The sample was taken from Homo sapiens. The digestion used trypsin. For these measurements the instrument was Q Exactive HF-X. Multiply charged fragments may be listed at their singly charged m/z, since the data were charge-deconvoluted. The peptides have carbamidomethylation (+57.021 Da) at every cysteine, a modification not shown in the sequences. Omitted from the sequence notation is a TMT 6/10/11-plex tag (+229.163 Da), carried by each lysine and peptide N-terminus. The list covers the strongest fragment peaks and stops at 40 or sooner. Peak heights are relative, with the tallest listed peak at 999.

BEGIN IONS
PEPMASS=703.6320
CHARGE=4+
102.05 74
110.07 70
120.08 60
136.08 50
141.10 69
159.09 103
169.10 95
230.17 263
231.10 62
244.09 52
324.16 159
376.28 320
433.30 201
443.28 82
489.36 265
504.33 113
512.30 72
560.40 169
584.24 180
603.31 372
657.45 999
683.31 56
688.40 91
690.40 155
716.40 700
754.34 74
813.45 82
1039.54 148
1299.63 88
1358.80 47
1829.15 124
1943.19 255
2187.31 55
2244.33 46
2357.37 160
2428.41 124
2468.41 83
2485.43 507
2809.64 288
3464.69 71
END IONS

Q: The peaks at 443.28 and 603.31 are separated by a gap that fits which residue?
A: The gap equals 160.03 and corresponds to cysteine (C) with carbamidomethylation, which has a residue mass of 160.03.

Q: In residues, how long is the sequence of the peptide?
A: 21 residues long.

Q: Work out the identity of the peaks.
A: 102.05 is immonium E, 141.10 is internal PA-CO, 169.10 is internal PA, 230.17 is cleaved tag, 231.10 is internal TE, 244.09 is internal DQ, 324.16 is internal PPE, 376.28 is y1, 443.28 is b2, 489.36 is y2, 560.40 is y3, 584.24 is internal PPEME, 603.31 is b3, 657.45 is y4, 683.31 is internal PPEMEV, 688.40 is a4, 716.40 is b4, 813.45 is b5, 1039.54 is b7, 1299.63 is b9

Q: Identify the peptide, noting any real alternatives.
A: NVCLPPEMEVALTEDQVPALK
Conf.: 99%

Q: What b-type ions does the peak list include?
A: b2, b3, b4, b5, b7 and b9.